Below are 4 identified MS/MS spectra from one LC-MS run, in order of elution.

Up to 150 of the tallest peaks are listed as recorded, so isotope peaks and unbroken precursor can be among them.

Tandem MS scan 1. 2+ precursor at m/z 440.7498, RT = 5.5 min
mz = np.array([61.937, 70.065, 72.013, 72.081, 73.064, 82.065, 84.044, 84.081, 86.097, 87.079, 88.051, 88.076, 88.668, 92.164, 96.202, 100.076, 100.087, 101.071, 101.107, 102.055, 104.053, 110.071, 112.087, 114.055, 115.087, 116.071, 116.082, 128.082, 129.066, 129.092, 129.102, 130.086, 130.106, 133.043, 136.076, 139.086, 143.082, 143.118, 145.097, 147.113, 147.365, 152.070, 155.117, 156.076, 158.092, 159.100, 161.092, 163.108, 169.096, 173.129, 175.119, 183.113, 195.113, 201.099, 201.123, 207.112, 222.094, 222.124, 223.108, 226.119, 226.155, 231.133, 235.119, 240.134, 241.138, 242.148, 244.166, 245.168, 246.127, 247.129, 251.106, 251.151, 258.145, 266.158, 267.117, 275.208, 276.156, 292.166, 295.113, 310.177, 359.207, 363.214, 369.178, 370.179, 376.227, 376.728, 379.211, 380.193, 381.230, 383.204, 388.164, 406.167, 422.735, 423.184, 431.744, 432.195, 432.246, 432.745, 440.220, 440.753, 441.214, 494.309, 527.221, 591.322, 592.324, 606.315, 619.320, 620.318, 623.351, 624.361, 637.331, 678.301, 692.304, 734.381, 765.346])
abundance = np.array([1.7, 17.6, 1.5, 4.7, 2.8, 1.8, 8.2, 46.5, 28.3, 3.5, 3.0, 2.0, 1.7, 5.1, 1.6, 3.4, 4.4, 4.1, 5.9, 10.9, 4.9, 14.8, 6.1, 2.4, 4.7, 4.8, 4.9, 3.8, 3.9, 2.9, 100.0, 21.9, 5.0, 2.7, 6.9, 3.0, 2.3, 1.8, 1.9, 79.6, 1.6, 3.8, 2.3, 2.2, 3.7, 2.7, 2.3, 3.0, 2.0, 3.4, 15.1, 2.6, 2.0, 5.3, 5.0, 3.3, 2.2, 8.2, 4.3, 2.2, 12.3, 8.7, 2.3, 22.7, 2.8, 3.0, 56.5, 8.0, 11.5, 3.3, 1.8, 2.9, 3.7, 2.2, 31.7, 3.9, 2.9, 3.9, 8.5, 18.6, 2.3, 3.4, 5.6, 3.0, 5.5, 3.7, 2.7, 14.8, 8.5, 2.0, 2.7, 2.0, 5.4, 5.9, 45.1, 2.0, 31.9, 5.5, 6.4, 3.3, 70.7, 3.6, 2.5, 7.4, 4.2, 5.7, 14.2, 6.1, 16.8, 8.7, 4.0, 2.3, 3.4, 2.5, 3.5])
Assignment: EKELHPK
Confidence: high, 99%
Bonds covered: 5 of 6; Organism: Mus musculus; Precursor neutral mass: 879.485 Da; Order taken from the database: L4-H5
Marked peaks: 147.11 = y1, 244.17 = y2, 494.31 = y4, 623.35 = y5, 376.23 = y6++, 258.15 = b2, 637.33 = b5, 734.38 = b6, 129.10 = y1-H2O, 130.09 = y1-NH3, 226.16 = y2-H2O, 363.21 = y3-H2O, 240.13 = b2-H2O, 369.18 = b3-H2O, 619.32 = b5-H2O, 102.06 = a1, 431.74 = p-H2O++, 235.12 = internal-HP, 251.15 = internal-LH, 380.19 = internal-ELH, 70.07 = immonium P, 84.04 = immonium E-H2O, 84.08 = immonium K-NH3, 86.10 = immonium L/I, 101.11 = immonium K, 110.07 = immonium H, 130.11 = y1-H2O iso1, 241.14 = b2-H2O iso1, 245.17 = y2 iso1, 370.18 = b3-H2O iso1, 376.73 = y6++ iso1, 432.25 = p-H2O++ iso1, 432.75 = p-H2O++ iso2, 620.32 = b5-H2O iso1

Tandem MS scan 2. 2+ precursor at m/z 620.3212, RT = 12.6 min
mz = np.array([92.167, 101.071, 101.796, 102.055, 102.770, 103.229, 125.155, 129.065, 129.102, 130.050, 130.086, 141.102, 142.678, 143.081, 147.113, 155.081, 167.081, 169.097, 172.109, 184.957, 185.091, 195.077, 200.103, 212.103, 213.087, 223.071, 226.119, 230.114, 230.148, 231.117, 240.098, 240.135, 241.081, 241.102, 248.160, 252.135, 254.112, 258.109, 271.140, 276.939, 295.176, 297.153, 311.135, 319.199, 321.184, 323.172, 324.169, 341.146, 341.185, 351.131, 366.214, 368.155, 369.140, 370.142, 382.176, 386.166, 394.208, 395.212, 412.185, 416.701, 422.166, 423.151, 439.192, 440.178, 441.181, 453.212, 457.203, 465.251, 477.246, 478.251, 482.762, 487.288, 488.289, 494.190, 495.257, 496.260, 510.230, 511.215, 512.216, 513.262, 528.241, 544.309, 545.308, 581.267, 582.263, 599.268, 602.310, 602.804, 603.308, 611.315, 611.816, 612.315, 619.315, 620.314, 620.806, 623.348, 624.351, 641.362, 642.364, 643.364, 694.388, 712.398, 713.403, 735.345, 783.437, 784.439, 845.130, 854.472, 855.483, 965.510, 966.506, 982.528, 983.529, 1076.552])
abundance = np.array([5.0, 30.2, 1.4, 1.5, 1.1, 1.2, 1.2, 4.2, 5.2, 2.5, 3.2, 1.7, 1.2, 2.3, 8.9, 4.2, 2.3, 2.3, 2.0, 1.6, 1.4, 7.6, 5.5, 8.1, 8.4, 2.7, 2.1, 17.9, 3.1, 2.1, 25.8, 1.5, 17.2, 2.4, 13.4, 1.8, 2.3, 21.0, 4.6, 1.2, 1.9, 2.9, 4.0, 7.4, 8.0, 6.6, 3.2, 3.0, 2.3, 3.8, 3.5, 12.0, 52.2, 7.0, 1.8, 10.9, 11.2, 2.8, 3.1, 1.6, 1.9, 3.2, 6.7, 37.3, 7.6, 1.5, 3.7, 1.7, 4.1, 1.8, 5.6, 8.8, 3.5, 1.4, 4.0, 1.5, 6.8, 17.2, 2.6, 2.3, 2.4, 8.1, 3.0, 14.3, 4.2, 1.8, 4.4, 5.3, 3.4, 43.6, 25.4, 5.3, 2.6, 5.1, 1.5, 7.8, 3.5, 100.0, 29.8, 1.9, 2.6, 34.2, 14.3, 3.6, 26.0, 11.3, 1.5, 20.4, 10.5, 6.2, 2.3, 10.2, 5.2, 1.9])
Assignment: QEQAAAPGPAATK
Confidence: high, 99%
Bonds covered: 10 of 12; Organism: Mus musculus; Precursor neutral mass: 1238.628 Da; Order taken from the database: Q1-E2, P9-A10
Marked peaks: 147.11 = y1, 248.16 = y2, 319.20 = y3, 487.29 = y5, 544.31 = y6, 641.36 = y7, 321.18 = y7++, 712.40 = y8, 783.44 = y9, 854.47 = y10, 982.53 = y11, 258.11 = b2, 386.17 = b3, 457.20 = b4, 528.24 = b5, 129.10 = y1-H2O, 130.09 = y1-NH3, 230.15 = y2-H2O, 623.35 = y7-H2O, 694.39 = y8-H2O, 965.51 = y11-NH3, 482.76 = y11-H2O++, 240.10 = b2-H2O, 241.08 = b2-NH3, 368.16 = b3-H2O, 369.14 = b3-NH3, 439.19 = b4-H2O, 440.18 = b4-NH3, 510.23 = b5-H2O, 511.22 = b5-NH3, 581.27 = b6-H2O, 735.35 = b8-H2O, 101.07 = a1, 230.11 = a2, 611.32 = p-H2O++, 141.10 = internal-AP-CO, 143.08 = internal-AA, 155.08 = internal-PG, 169.10 = internal-AP, 172.11 = internal-QA-CO, 200.10 = internal-QA, 226.12 = internal-APG, 240.14 = internal-AAP, 252.14 = internal-PGP, 271.14 = internal-QAA, 297.15 = internal-AAPG, 323.17 = internal-APGP, 394.21 = internal-PGPAA, 495.26 = internal-PGPAAT, 102.06 = immonium E, 231.12 = a2 iso1, 241.10 = b2-H2O iso1, 370.14 = b3-NH3 iso1, 395.21 = internal-PGPAA iso1, 441.18 = b4-NH3 iso1, 488.29 = y5 iso1, 496.26 = internal-PGPAAT iso1, 512.22 = b5-NH3 iso1, 545.31 = y6 iso1, 611.82 = p-H2O++ iso1, 612.32 = p-H2O++ iso2, 624.35 = y7-H2O iso1, 642.36 = y7 iso1, 643.36 = y7 iso2, 713.40 = y8 iso1, 784.44 = y9 iso1, 855.48 = y10 iso1, 966.51 = y11-NH3 iso1, 983.53 = y11 iso1

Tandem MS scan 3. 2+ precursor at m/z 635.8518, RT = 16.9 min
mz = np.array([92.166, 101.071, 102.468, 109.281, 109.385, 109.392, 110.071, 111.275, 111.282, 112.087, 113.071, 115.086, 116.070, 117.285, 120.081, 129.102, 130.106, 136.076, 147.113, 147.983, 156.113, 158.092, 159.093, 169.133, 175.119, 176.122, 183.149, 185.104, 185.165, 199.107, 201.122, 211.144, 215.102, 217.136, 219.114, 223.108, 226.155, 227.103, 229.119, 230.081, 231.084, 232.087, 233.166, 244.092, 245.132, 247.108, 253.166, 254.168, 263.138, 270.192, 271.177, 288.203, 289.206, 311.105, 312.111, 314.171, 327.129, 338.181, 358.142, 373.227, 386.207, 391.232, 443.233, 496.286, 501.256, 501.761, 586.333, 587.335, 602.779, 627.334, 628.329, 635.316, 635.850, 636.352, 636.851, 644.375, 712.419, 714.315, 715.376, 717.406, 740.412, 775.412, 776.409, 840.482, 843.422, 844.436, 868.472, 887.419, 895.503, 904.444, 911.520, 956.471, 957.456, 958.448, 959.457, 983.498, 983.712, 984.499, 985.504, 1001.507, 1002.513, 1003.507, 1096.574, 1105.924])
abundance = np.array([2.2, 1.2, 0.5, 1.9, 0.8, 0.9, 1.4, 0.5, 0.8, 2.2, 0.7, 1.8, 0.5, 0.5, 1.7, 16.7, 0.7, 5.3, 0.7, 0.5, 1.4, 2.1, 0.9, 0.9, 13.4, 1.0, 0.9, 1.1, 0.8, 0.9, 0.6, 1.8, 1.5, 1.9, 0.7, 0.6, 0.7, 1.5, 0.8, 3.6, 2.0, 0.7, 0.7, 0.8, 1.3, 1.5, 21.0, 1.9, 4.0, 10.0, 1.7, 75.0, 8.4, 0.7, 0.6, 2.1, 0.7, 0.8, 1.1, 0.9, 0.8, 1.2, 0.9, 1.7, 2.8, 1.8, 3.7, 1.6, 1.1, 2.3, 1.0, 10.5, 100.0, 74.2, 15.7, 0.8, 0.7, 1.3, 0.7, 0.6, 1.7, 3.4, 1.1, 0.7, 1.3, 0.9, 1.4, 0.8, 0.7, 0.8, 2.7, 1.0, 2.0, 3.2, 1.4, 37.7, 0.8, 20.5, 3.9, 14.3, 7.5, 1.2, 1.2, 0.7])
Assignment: LRPEMLQDLR
Confidence: high, 99%
Bonds covered: 8 of 9; Organism: Mus musculus; Precursor neutral mass: 1269.689 Da; Order taken from the database: L1-R2
Marked peaks: 175.12 = y1, 288.20 = y2, 644.38 = y5, 775.41 = y6, 904.44 = y7, 1001.51 = y8, 501.26 = y8++, 270.19 = b2, 496.29 = b4, 627.33 = b5, 314.17 = b5++, 740.41 = b6, 868.47 = b7, 983.50 = b8, 1096.57 = b9, 158.09 = y1-NH3, 271.18 = y2-NH3, 386.21 = y3-NH3, 887.42 = y7-NH3, 253.17 = b2-NH3, 712.42 = a6, 635.85 = p++, 199.11 = internal-PE-CO, 201.12 = internal-DL-CO, 217.14 = internal-ML-CO, 227.10 = internal-PE, 229.12 = internal-DL, 244.09 = internal-QD, 245.13 = internal-ML, 358.14 = internal-PEM, 714.32 = internal-PEMLQD, 101.07 = immonium Q, 112.09 = immonium R-NH3, 176.12 = y1 iso1, 254.17 = b2-NH3 iso1, 289.21 = y2 iso1, 501.76 = y8++ iso1, 636.35 = p++ iso1, 636.85 = p++ iso2, 776.41 = y6 iso1, 984.50 = b8 iso1, 985.50 = b8 iso2, 1002.51 = y8 iso1

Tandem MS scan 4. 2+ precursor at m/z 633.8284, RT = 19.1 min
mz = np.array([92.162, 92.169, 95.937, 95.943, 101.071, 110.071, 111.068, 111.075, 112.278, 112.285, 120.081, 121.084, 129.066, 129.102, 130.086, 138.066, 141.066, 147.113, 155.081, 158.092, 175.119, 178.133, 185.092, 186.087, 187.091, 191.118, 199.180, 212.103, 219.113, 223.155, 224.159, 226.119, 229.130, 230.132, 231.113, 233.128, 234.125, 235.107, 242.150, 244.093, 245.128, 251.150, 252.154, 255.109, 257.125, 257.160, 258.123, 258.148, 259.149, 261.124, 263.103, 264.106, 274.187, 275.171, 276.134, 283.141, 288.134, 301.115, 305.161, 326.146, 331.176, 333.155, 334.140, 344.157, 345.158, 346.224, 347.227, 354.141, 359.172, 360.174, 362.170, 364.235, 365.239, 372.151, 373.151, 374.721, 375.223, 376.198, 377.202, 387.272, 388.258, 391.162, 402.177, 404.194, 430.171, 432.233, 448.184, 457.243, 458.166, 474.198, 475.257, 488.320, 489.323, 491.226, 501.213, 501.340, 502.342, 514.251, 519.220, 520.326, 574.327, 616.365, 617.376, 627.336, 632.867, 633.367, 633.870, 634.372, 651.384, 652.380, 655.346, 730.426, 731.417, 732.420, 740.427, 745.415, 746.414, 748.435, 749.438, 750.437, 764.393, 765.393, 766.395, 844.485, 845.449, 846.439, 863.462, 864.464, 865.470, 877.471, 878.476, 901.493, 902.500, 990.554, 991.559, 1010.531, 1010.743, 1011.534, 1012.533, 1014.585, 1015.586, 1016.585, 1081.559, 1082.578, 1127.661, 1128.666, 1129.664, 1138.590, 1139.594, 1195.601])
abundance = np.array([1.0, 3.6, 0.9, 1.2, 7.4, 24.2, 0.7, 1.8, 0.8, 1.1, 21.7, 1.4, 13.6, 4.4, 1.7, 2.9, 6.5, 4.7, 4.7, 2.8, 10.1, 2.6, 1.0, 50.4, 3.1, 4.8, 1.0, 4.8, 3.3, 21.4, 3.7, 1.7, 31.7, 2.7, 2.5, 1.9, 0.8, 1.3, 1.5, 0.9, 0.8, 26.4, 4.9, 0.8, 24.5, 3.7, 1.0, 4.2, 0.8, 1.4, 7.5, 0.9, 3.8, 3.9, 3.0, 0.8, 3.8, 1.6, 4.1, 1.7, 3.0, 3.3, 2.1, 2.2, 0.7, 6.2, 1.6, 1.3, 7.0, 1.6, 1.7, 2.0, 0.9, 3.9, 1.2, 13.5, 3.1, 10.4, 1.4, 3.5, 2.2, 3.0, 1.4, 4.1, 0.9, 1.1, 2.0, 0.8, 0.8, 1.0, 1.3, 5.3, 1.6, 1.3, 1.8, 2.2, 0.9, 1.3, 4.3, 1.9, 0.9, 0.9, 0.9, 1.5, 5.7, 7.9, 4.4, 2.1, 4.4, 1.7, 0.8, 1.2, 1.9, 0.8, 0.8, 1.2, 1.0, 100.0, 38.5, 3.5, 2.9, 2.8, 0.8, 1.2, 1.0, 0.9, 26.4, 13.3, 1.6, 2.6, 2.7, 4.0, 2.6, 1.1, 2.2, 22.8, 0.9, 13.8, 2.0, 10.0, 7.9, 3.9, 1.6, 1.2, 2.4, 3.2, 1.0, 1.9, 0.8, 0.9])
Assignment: AGGAFDPYTLVR
Confidence: high, 99%
Bonds covered: 11 of 11; Organism: Mus musculus; Precursor neutral mass: 1265.642 Da; Order taken from the database: none
Marked peaks: 175.12 = y1, 274.19 = y2, 387.27 = y3, 488.32 = y4, 651.38 = y5, 748.44 = y6, 374.72 = y6++, 863.46 = y7, 432.23 = y7++, 1010.53 = y8, 1081.56 = y9, 1138.59 = y10, 1195.60 = y11, 129.07 = b2, 186.09 = b3, 257.13 = b4, 404.19 = b5, 519.22 = b6, 257.16 = y2-NH3, 730.43 = y6-H2O, 845.45 = y7-H2O, 846.44 = y7-NH3, 501.21 = b6-H2O, 101.07 = a2, 158.09 = a3, 229.13 = a4, 376.20 = a5, 491.23 = a6, 191.12 = internal-AF-CO, 219.11 = internal-AF, 233.13 = internal-PY-CO, 235.11 = internal-FD-CO, 261.12 = internal-PY, 263.10 = internal-FD, 276.13 = internal-GAF, 333.16 = internal-GGAF, 334.14 = internal-AFD, 362.17 = internal-PYT, 391.16 = internal-GAFD, 475.26 = internal-PYTL, 574.33 = internal-PYTLV, 120.08 = immonium F, 121.08 = immonium F iso1, 187.09 = b3 iso1, 230.13 = a4 iso1, 264.11 = internal-FD iso1, 375.22 = y6++ iso1, 377.20 = a5 iso1, 489.32 = y4 iso1, 749.44 = y6 iso1, 750.44 = y6 iso2, 864.46 = y7 iso1, 865.47 = y7 iso2, 1011.53 = y8 iso1, 1012.53 = y8 iso2, 1139.59 = y10 iso1
Probable second peptide in the scan: HLLGVEDLLQK [z=2] - 147.11 = y1, 251.15 = b2, 275.17 = y2, 364.24 = b3, 388.26 = y3, 501.34 = y4, 520.33 = b5, 616.37 = y5, 764.39 = b7, 901.49 = y8, 1014.59 = y9, 1127.66 = y10

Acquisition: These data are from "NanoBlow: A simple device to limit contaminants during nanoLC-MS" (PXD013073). Sampled organism(s): Mus musculus. The sample: material: brain tryptic digest; dose: 500 ng peptide injected. The digesting enzyme was trypsin. The instrument was Q Exactive, and the fragmentation method was HCD.